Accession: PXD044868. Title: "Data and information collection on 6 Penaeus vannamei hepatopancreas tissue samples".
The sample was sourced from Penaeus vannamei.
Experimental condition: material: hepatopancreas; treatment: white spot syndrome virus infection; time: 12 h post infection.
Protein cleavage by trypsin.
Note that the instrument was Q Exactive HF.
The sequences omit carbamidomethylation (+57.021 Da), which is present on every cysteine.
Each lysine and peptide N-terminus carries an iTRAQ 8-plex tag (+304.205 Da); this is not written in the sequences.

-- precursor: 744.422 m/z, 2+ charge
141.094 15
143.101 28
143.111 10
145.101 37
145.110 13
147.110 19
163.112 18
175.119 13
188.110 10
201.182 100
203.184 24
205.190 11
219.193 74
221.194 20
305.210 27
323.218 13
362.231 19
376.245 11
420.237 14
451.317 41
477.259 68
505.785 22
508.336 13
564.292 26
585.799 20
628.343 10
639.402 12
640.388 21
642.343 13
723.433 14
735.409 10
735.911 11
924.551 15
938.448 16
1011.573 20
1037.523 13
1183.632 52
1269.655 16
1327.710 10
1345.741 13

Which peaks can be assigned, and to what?
305.210 (cleaved tag), 362.231 (b1), 451.317 (y1), 477.259 (b2), 564.292 (b3), 735.409 (precursor-H2O²⁺), 735.911 (precursor-H2O²⁺ M+1), 924.551 (y6), 938.448 (b7), 1011.573 (y7), 1037.523 (b8)

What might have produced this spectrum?
GDSPYGGVK
Assignment confidence: 99%